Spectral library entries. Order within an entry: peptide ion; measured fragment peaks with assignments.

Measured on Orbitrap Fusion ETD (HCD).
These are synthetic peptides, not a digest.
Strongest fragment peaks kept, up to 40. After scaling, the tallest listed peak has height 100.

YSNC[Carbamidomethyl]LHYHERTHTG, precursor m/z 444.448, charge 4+
m=110.071 h=12 = Imm-H
m=119.049 h=9
m=129.102 h=6
m=133.043 h=5 = Imm-C(cam)
m=136.076 h=100 = Imm-Y
m=147.044 h=5
m=147.076 h=5
m=147.112 h=4
m=157.060 h=5
m=159.076 h=5 = y2-H2O+
m=177.087 h=10 = y2+
m=202.083 h=6 = internal-SN
m=223.107 h=8 = a2+
m=321.202 h=6
m=470.883 h=6 = y11+++
m=497.550 h=5
m=500.735 h=9 = y8++
m=501.229 h=5 = y8++ iso1
m=508.896 h=8 = y12+++
m=525.270 h=5
m=526.225 h=10
m=526.566 h=5
m=528.594 h=8
m=531.900 h=9
m=532.236 h=16
m=537.908 h=19 = y13+++
m=560.259 h=8 = y9-H2O++
m=569.262 h=20 = y9++
m=606.797 h=10
m=616.797 h=5 = y10-H2O++
m=625.802 h=10 = y10++
m=663.323 h=11
m=696.813 h=7 = y11-H2O++
m=700.343 h=5 = y6+
m=704.319 h=5
m=705.821 h=23 = y11++
m=762.837 h=5 = y12++
m=768.326 h=7
m=837.396 h=8 = y7+
m=1000.451 h=4 = y8+
P(correct): 0.99

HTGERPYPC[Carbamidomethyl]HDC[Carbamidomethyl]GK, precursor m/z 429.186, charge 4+
m=110.071 h=100 = Imm-H
m=129.102 h=21 = y1-H2O+
m=130.086 h=8 = y1-NH3+
m=147.113 h=9 = y1+
m=204.134 h=8 = y2+
m=233.127 h=6
m=239.113 h=12 = b2+
m=291.141 h=7 = b5++
m=308.628 h=10 = y5++
m=364.164 h=24 = y3+
m=368.903 h=27
m=397.183 h=11 = a4+
m=403.184 h=16
m=407.204 h=6
m=412.196 h=11 = b7-H2O++
m=421.200 h=24 = b7++
m=424.682 h=50 = precursor-H2O++++
m=424.932 h=51 = precursor-NH3++++
m=425.178 h=16 = b4+
m=437.169 h=15 = y7++
m=444.855 h=12
m=450.857 h=13 = b11+++
m=469.730 h=6 = b8++
m=479.191 h=32 = y4+
m=492.545 h=15 = y12+++
m=495.217 h=6
m=514.610 h=6
m=520.551 h=6
m=523.208 h=13 = b13+++
m=526.224 h=21 = y13+++
m=526.739 h=6
m=529.211 h=12
m=529.549 h=17
m=535.745 h=9
m=540.735 h=13 = b9-H2O++
m=549.741 h=13 = b9++
m=616.248 h=21 = y5+
m=704.340 h=8
m=776.280 h=9 = y6+
m=873.335 h=10 = y7+
P(correct): 0.99

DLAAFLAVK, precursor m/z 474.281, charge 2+
m=102.055 h=3
m=110.071 h=12
m=120.081 h=20 = Imm-F
m=129.102 h=10 = y1-H2O+
m=130.086 h=4 = y1-NH3+
m=136.076 h=9
m=141.102 h=8
m=147.112 h=9 = y1+
m=157.133 h=7
m=169.097 h=3
m=175.118 h=5
m=183.112 h=5
m=185.164 h=11
m=189.127 h=8
m=201.123 h=100 = a2+
m=201.144 h=3
m=205.122 h=5
m=213.159 h=6
m=217.133 h=6
m=229.118 h=35 = b2+
m=233.165 h=3
m=243.115 h=3
m=246.182 h=3 = y2+
m=253.089 h=5
m=254.149 h=5
m=290.149 h=5 = internal-AAF
m=300.155 h=8 = b3+
m=317.218 h=9 = y3+
m=332.197 h=7 = internal-AFL
m=403.235 h=9 = internal-LAAF
m=404.249 h=3
m=410.239 h=5
m=430.301 h=5 = y4+
m=577.373 h=11 = y5+
m=648.409 h=24 = y6+
m=680.396 h=20
m=690.358 h=5
m=695.398 h=6
m=719.444 h=59 = y7+
m=763.474 h=5
P(correct): 0.99

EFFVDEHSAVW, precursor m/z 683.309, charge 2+
m=110.071 h=11 = Imm-H
m=120.081 h=50 = Imm-F
m=136.076 h=10
m=147.112 h=7
m=159.091 h=12 = Imm-W
m=178.212 h=7
m=188.070 h=100
m=205.097 h=48 = y1+
m=215.139 h=11
m=216.097 h=8
m=231.113 h=21
m=249.123 h=51 = a2+
m=259.107 h=11 = b2-H2O+
m=277.118 h=28 = b2+
m=304.165 h=12 = y2+
m=382.136 h=7 = internal-DEH
m=406.172 h=11 = b3-H2O+
m=424.186 h=7 = b3+
m=469.169 h=7 = internal-DEHS
m=522.196 h=7
m=524.249 h=7
m=540.205 h=12
m=639.270 h=28
m=733.394 h=11
m=734.400 h=17
m=738.337 h=12
m=768.333 h=7
m=786.341 h=12
m=843.355 h=11 = y7+
m=885.409 h=18
m=886.379 h=8 = b7-H2O+
m=942.424 h=11 = y8+
m=973.397 h=13 = b8-H2O+
m=991.420 h=8 = b8+
m=1026.432 h=22
m=1044.441 h=28 = b9-H2O+
m=1062.444 h=12 = b9+
m=1089.505 h=11 = y9+
m=1143.509 h=15 = b10-H2O+
m=1161.528 h=15 = b10+
P(correct): 0.99